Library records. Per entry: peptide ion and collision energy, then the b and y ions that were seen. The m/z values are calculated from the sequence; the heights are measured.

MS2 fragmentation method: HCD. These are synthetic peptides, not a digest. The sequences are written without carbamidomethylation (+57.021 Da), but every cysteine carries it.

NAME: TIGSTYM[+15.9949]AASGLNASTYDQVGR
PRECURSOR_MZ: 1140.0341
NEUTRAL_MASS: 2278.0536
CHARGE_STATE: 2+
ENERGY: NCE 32
m/z, intensidad, asignación
175.12, 16.0, y(1)
215.14, 12.0, b(2)
232.14, 37.0, y(2)
272.16, 8.0, b(3)
331.21, 11.0, y(3)
459.27, 47.0, y(4)
574.29, 24.0, y(5)
737.36, 23.0, y(6)
770.34, 6.0, b(7)
838.41, 28.0, y(7)
910.42, 6.0, y(17)++
925.44, 39.0, y(8)
996.47, 36.0, y(9)
1004.46, 8.0, y(19)++
1110.52, 62.0, y(10)
1223.60, 13.0, y(11)
1280.62, 65.0, y(12)
1367.66, 100.0, y(13)
1438.69, 49.0, y(14)
1509.73, 47.0, y(15)
1656.76, 11.0, y(16)
END

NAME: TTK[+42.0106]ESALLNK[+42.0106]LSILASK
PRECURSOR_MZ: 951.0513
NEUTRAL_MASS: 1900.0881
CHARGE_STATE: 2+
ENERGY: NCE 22
m/z, intensidad, asignación
234.14, 35.0, y(2)
305.18, 64.0, y(3)
373.21, 7.0, b(3)
418.27, 52.0, y(4)
502.25, 39.0, b(4)
531.35, 22.0, y(5)
618.38, 57.0, y(6)
660.32, 21.0, b(6)
731.47, 31.0, y(7)
773.40, 41.0, b(7)
850.00, 66.0, y(15)++
886.49, 45.0, b(8)
901.57, 25.0, y(8)
1015.61, 100.0, y(9)
1128.70, 83.0, y(10)
1170.64, 22.0, b(10)
1241.78, 54.0, y(11)
1283.72, 32.0, b(11)
1312.82, 28.0, y(12)
1370.75, 9.0, b(12)
1399.85, 63.0, y(13)
1528.89, 29.0, y(14)
1596.92, 12.0, b(14)
1667.96, 10.0, b(15)
END

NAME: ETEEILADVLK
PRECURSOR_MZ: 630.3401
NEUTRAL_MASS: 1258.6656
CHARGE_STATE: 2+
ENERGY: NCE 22
m/z, intensidad, asignación
147.11, 12.0, y(1)
231.10, 11.0, b(2)
260.20, 15.0, y(2)
359.27, 8.0, y(3)
360.14, 5.0, b(3)
474.29, 24.0, y(4)
489.18, 12.0, b(4)
515.29, 6.0, y(9)++
545.33, 60.0, y(5)
565.82, 4.0, y(10)++
602.27, 15.0, b(5)
658.41, 100.0, y(6)
715.35, 6.0, b(6)
771.50, 34.0, y(7)
786.39, 3.0, b(7)
900.54, 20.0, y(8)
1000.48, 4.0, b(9)
1029.58, 19.0, y(9)
1113.57, 3.0, b(10)
END

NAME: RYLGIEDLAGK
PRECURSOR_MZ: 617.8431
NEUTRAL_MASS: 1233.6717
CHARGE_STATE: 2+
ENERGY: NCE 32
m/z, intensidad, asignación
147.11, 29.0, y(1)
204.13, 97.0, y(2)
275.17, 48.0, y(3)
320.17, 3.0, b(2)
366.71, 4.0, b(6)++
388.26, 35.0, y(4)
424.22, 8.0, b(7)++
433.26, 5.0, b(3)
480.76, 2.0, b(8)++
490.28, 6.0, b(4)
503.28, 8.0, y(5)
603.36, 20.0, b(5)
632.33, 4.0, y(6)
732.40, 12.0, b(6)
802.43, 2.0, y(8)
847.43, 100.0, b(7)
915.51, 2.0, y(9)
960.51, 25.0, b(8)
1031.55, 34.0, b(9)
1078.58, 2.0, y(10)
1088.57, 18.0, b(10)
END